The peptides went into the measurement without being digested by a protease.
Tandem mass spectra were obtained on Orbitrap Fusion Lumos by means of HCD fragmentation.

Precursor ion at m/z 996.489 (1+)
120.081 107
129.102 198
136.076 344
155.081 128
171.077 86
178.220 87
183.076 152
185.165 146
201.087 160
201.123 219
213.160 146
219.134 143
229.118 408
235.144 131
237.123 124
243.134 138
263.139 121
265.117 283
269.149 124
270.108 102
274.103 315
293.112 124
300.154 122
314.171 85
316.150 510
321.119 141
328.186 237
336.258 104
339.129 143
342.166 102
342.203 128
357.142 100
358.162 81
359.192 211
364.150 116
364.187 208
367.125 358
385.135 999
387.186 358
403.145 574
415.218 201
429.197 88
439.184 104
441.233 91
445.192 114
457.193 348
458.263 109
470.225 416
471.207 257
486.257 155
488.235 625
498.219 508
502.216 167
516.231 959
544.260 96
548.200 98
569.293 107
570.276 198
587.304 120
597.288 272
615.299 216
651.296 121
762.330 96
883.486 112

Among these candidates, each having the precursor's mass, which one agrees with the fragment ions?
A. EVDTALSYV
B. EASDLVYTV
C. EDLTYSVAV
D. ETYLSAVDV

Option B.

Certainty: 0.99
Marked peaks:
136.076,imm(Y)
201.087,b2
201.123,y2-H2O
219.134,y2
274.103,ASD internal
316.150,SDL internal
328.186,DLV internal
364.187,y3-H2O
385.135,b4-H2O
387.186,ASDL internal
403.145,b4
415.218,SDLV internal
488.235,a5
498.219,b5-H2O
516.231,b5
587.304,a6
597.288,b6-H2O
615.299,b6